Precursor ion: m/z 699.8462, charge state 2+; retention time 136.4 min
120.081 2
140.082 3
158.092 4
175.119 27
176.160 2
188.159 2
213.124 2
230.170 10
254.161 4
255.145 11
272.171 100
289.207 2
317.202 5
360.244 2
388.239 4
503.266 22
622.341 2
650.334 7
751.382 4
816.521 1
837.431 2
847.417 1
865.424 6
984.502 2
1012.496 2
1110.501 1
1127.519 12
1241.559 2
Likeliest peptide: (tmt)-SADFTNFDPR
Confidence: 0.99
Modifications: a TMT 6/10/11-plex tag on the N-terminus
Taxon: Homo sapiens
Observed mass: 1397.678 Da
Fragment annotation: {"y(2)+": 272.17, "y(1)+": 175.12, "b(3)+": 503.27, "b(8)+": 1127.52, "y(2)-NH3+": 255.15, "intact tag": 230.17, "b(4)+": 650.33, "b(6)+": 865.42, "b(1)+": 317.20, "y(2)-H2O+": 254.16, "b(5)+": 751.38, "b(2)+": 388.24, "y(1)-NH3+": 158.09, "a(4)+": 622.34, "a(2)+": 360.24, "a(1)+": 289.21, "a(6)+": 837.43, "F immonium": 120.08, "b(7)+": 1012.50, "a(7)+": 984.50, "b(8)-NH3+": 1110.50, "b(6)-H2O+": 847.42}

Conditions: Biological source: Homo sapiens. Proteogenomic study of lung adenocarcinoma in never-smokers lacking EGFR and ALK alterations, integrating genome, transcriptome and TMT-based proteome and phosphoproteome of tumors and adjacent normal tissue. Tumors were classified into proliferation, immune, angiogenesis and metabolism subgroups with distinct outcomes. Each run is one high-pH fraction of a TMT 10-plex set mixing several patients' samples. Experimental condition: material: lung tissue; clinical group: never-smoker lung adenocarcinoma without EGFR or ALK alteration; extract: tryptic peptides, high-pH reversed-phase fraction, global proteome; fraction: 8. The digestion used trypsin. For these measurements the instrument was Q Exactive and fragmentation was done by HCD.